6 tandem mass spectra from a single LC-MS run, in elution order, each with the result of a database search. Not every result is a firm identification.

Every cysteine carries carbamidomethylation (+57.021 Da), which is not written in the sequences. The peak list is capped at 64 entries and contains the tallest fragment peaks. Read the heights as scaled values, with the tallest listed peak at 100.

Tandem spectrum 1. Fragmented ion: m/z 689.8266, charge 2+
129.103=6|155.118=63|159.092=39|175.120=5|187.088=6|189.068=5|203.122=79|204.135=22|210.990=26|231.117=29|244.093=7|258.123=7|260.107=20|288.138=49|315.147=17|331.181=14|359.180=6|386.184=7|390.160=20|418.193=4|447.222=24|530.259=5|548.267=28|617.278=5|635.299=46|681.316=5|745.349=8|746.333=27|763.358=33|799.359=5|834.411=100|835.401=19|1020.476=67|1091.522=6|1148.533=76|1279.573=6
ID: VMGAWAQSTGGEGK
Posterior probability: 99%
PTMs: none | Matched intensity: 72% | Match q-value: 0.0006 | Species: Brucella abortus | Peptide ends: one end was not made by the enzyme
Fragment annotation: 129.103 is y1-H2O | 159.092 is imm(W) | 189.068 is int(MG) | 203.122 is a2 | 204.135 is y2 | 231.117 is b2 | 244.093 is int(GGE) | 258.123 is int(AW) | 260.107 is int(MGA) | 288.138 is b3 | 315.147 is int(GAW) | 331.181 is a4 | 359.180 is b4 | 386.184 is int(WAQ) | 447.222 is y5 | 530.259 is y6-H2O | 548.267 is y6 | 635.299 is y7 | 681.316 is precursor-NH3++ | 745.349 is y8-H2O | 746.333 is y8-NH3 | 763.358 is y8 | 1020.476 is y10 | 1091.522 is y11 | 1148.533 is y12 | 1279.573 is y13

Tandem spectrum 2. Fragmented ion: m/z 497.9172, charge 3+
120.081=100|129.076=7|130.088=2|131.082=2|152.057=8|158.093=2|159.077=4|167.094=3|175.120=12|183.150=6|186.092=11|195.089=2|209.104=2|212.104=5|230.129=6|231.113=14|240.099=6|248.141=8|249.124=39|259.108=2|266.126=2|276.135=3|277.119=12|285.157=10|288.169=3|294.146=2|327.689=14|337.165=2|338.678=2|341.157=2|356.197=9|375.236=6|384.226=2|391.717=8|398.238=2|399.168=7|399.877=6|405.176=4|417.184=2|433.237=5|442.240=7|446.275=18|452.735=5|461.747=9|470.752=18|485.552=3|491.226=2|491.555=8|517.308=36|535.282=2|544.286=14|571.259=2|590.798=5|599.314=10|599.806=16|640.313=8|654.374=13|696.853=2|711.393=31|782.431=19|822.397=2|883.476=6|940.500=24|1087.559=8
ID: FEQFGTAGHAASIR
Posterior probability: 99%
PTMs: none | Matched intensity: 77% | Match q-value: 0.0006 | Species: Brucella abortus
Fragment annotation: 120.081 is imm(F) | 131.082 is int(GT-CO) | 158.093 is y1-NH3 | 159.077 is int(GT) | 167.094 is int(GH-CO) | 175.120 is y1 | 195.089 is int(GH) | 209.104 is int(HA) | 248.141 is int(QF-CO) | 249.124 is a2 | 259.108 is b2-H2O | 266.126 is int(AGH) | 276.135 is int(QF) | 277.119 is b2 | 327.689 is y6++ | 337.165 is int(AGHA) | 356.197 is y7++ | 375.236 is y3 | 391.717 is y8++ | 405.176 is b3 | 433.237 is y9-H2O++ | 442.240 is y9++ | 446.275 is y4 | 461.747 is y10-H2O++ | 470.752 is y10++ | 517.308 is y5 | 535.282 is y11-H2O++ | 544.286 is y11++ | 599.314 is y12-H2O++ | 599.806 is y12-NH3++ | 654.374 is y6 | 711.393 is y7 | 782.431 is y8 | 883.476 is y9 | 940.500 is y10 | 1087.559 is y11

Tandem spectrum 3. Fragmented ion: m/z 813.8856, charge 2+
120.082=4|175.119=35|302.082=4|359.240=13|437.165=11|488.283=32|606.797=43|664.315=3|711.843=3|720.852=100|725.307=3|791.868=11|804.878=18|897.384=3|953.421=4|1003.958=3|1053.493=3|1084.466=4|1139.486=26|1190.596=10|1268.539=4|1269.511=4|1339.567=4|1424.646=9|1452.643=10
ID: unknown

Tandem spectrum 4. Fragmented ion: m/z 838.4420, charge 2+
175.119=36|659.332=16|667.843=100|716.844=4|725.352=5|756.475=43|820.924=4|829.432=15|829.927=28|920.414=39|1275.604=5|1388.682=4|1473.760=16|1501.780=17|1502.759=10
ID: unknown

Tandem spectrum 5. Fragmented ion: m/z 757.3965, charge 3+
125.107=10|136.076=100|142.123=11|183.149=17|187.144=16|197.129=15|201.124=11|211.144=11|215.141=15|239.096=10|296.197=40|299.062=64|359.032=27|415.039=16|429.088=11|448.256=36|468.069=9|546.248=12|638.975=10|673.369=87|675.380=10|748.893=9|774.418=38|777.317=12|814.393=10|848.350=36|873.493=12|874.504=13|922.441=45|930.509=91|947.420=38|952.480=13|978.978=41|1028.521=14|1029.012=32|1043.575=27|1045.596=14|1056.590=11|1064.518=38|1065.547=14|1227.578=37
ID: LTVLSEEQAAYIGVTPQGPFK, carrying a sodium ion in place of a proton (+21.982 Da) at an undetermined site
Posterior probability: 90%
Species: Brucella abortus
Fragment annotation: 136.076 is imm(Y) | 187.144 is a2 | 197.129 is b2-H2O | 201.124 is int(TV) | 215.141 is b2 | 296.197 is b3-H2O | 448.256 is y4 | 673.369 is y6 | 774.418 is y7 | 814.393 is y15++ | 873.493 is y8 | 874.504 is y8 iso1 | 922.441 is b8 | 930.509 is y9 | 978.978 is y18++ | 1028.521 is y19++ | 1043.575 is y10 | 1064.518 is b10 | 1227.578 is b11

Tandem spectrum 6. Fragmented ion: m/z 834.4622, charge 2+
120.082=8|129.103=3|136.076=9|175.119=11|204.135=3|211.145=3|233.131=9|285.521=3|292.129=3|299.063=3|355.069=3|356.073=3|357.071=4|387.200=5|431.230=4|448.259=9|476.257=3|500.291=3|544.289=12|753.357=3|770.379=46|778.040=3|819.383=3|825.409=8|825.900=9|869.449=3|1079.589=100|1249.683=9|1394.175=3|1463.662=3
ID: LASFGLPLVPEGPSQR
Posterior probability: 90%
PTMs: none | Matched intensity: 73% | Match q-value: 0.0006 | Species: Brucella abortus
Fragment annotation: 120.082 is imm(F) | 175.119 is y1 | 211.145 is int(LP) | 292.129 is int(SFG) | 448.259 is a5 | 476.257 is b5 | 544.289 is y5 | 753.357 is y7-NH3 | 770.379 is y7 | 869.449 is y8 | 1079.589 is y10 | 1249.683 is y12

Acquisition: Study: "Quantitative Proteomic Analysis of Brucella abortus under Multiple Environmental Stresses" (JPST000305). The specimen is from Brucella abortus. Sample conditions: strain: 104-M; material: cells. The protein sample was treated with trypsin for digestion. Analysis was carried out on Q Exactive.